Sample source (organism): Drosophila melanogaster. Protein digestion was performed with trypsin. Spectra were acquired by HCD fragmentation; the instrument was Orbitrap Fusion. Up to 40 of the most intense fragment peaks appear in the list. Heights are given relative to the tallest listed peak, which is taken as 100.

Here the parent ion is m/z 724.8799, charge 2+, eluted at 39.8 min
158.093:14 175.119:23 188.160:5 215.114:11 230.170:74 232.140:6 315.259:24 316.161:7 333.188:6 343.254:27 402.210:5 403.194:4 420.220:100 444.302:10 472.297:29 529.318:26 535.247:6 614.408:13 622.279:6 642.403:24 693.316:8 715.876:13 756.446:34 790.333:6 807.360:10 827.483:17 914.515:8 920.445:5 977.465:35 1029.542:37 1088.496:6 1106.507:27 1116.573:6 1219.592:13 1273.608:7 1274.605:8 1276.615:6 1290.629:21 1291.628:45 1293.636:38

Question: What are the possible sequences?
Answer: (tmt)-LEGLNASDSTGR [0.99]

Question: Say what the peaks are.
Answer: y1-NH3 158.093 | y1 175.119 | y2-NH3 215.114 | whole tag 230.170 | y2 232.140 | a1 315.259 | y3-NH3 316.161 | y3 333.188 | b1 343.254 | y4-H2O 402.210 | y4-NH3 403.194 | y4 420.220 | a2 444.302 | b2 472.297 | b3 529.318 | y5 535.247 | a4 614.408 | y6 622.279 | b4 642.403 | y7 693.316 | parent-H2O^2 715.876 | b5 756.446 | y8-NH3 790.333 | y8 807.360 | b6 827.483 | b7 914.515 | y9 920.445 | y10 977.465 | b8 1029.542 | y11-H2O 1088.496 | y11 1106.507 | b9 1116.573

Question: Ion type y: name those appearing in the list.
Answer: y1, y2, y3, y4, y5, y6, y7, y8, y9, y10 and y11.

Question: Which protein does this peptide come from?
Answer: GH06923p (Reps, Q8MQS4), residues 868 to 879.

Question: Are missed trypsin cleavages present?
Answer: No site was missed.

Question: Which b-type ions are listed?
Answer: b1, b2, b3, b4, b5, b6, b7, b8 and b9.